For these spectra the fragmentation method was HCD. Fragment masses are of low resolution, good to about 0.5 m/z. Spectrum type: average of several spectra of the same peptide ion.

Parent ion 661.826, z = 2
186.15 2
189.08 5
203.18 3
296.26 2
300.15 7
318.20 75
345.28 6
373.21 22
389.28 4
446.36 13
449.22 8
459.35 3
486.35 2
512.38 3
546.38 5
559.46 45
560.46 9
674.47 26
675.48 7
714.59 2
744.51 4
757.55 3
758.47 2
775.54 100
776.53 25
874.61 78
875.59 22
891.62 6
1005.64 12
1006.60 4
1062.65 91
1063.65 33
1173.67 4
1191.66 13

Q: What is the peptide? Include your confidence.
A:
* MEGMVTDLTVAR (confident)

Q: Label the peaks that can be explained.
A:
b3-H2O 300.15
b3 318.20
y3 345.28
y4 446.36
b4 449.22
y5 559.46
y5 M+1 560.46
y6 674.47
y6 M+1 675.48
y7-H2O 757.55
y7 775.54
y7 M+1 776.53
y8 874.61
y8 M+1 875.59
y9 1005.64
y9 M+1 1006.60
y10 1062.65
y10 M+1 1063.65
y11-H2O 1173.67
y11 1191.66

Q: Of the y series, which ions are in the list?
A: y3, y4, y5, y6, y7, y8, y9, y10 and y11.

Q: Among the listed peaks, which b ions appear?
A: b3 and b4.

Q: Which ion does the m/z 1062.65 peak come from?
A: mz=1062.65; ion=y10; description=the last 10 residues (GMVTDLTVAR), charge 1+